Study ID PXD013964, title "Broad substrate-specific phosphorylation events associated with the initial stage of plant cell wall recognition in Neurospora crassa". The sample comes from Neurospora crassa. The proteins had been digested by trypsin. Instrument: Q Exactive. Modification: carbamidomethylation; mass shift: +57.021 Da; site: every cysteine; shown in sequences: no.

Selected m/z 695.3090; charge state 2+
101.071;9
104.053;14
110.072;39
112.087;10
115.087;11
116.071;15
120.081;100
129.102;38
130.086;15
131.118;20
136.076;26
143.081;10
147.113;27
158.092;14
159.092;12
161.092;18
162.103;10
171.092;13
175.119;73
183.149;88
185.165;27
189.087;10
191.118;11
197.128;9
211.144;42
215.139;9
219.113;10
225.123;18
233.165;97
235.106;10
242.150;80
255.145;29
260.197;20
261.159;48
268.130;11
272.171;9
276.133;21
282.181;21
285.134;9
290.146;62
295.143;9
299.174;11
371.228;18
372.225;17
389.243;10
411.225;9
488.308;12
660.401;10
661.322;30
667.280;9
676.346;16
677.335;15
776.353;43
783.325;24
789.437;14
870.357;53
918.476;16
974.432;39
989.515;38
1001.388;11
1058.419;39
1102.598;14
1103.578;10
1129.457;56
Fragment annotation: y1 at 175.12; y2 at 290.15; y7 at 783.33; y8 at 870.36; y9 at 1001.39; y10 at 1058.42; y11 at 1129.46; b2 at 261.16; y1-NH3 at 158.09; a2 at 233.17; int(FAG) at 276.13; imm M at 104.05; imm R-NH3 at 112.09; imm F at 120.08
Sequence: IFAGMSSGSFDDR
Est. probability: 99%
Not ruled out: none close
PTMs: none | Calculated mass: 1388.6031 Da | Precursor error: +0.3 ppm | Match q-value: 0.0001 | Protein: DUF500 and SH3 domain-containing protein (NCU03888, Q7RZD9) | Location: 215-227 | Taxon: Neurospora crassa | Measured neutral mass: 1388.603 Da